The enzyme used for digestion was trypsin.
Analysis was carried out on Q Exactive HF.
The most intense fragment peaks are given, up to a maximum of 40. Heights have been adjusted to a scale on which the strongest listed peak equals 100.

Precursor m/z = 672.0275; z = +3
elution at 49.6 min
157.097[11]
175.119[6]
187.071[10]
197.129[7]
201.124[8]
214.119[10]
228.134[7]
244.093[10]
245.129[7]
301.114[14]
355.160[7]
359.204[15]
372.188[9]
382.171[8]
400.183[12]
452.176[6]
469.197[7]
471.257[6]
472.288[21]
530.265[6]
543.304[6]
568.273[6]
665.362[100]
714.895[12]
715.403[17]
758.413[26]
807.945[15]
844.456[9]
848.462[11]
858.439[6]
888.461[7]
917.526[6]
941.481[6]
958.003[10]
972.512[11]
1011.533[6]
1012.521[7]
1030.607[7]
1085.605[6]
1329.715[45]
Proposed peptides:
- VGGGEVSVPFLQEKDIPSR	near certain
Chemical formula: C89H144N24O29
Theoretical neutral mass: 2013.0531 Da
Mass error: +3.8 ppm
Intensity explained: 81%
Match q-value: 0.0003
Observed mass: 2013.061 Da
Stretches of unproven order: G4-E5, P9-F10, E13-D15, P17-S18
Peak assignments: 665.36 -> y(11)++, 1329.72 -> y(11), 758.41 -> y(13)++, 472.29 -> y(4), 715.40 -> y(12)++ M+1, 807.95 -> y(14)++, 359.20 -> y(3), 301.11 -> internal GGGE, 400.18 -> b(5), 714.90 -> y(12)++, 972.51 -> y(8), 157.10 -> b(2), 187.07 -> internal GE, 958.00 -> y(18)++, 244.09 -> internal GGE, 214.12 -> b(3), 372.19 -> a(5), 844.46 -> y(7), 382.17 -> b(5)-H2O, 197.13 -> internal VP, 228.13 -> y(4)-NH3++, 245.13 -> internal PF, 1085.61 -> y(9), 568.27 -> b(7)-H2O, 543.30 -> y(9)++, 175.12 -> y(1)